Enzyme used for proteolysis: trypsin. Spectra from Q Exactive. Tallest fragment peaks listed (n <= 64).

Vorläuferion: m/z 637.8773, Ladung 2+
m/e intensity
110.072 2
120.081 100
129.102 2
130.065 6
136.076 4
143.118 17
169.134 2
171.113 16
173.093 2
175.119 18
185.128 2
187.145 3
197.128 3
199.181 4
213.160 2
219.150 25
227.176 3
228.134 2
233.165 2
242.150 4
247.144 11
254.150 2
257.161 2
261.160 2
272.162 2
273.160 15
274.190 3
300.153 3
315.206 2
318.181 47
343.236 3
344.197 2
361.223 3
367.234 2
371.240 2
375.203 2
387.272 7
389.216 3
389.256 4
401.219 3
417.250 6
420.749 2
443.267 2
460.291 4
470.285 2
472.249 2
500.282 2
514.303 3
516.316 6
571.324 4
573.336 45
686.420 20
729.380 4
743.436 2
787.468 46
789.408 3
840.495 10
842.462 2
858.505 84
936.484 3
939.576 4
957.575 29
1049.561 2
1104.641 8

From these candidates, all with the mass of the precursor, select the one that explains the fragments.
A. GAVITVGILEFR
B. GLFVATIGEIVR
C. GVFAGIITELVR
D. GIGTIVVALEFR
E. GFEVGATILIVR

Result: B, GLFVATIGEIVR.

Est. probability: 0.99
Labelled peaks: imm. F (120.08), a2 (143.12), b2 (171.11), internal AT (173.09), y1 (175.12), internal IV (213.16), internal FV-CO (219.15), internal LF-CO (233.17), internal FV (247.14), internal VAT-H2O (254.15), y2-NH3 (257.16), internal LF (261.16), internal VAT (272.16), y2 (274.19), b3 (318.18), y3 (387.27), a4 (389.26), b4 (417.25), y8-H2O++ (420.75), y4 (516.32), b6-H2O (571.32), y5 (573.34), y6 (686.42), y7 (787.47), y8-H2O (840.50), y8 (858.51), y9 (957.58), y10 (1104.64)